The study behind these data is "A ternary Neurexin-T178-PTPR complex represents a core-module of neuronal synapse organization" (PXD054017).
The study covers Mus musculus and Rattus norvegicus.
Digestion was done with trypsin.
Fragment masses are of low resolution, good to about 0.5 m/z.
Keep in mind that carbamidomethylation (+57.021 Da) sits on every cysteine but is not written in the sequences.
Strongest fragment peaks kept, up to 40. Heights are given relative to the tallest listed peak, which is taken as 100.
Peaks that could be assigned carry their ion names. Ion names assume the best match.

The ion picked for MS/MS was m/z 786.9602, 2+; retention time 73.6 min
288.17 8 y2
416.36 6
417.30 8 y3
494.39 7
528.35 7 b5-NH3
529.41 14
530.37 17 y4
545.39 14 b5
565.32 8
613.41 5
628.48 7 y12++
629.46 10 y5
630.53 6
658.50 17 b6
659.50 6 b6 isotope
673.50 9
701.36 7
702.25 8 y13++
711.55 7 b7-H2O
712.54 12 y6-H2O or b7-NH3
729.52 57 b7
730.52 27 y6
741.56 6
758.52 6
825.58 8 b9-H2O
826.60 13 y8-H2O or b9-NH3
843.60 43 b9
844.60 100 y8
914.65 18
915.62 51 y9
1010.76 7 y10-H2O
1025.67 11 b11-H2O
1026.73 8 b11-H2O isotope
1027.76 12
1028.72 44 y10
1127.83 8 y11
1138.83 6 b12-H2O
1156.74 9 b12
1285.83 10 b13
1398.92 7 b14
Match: GLFQVLAGGTVLQ(deam)LR (0.99)
PTMs: deamidation on Q13
Calculated mass: 1571.9035 Da
Error: +1.5 ppm
Bond coverage: 12 of 14
Protein match: Complement C1q subcomponent subunit A (C1qa, P98086)
Position in protein: 196-210
Order not fixed by the main ion series: G1-L2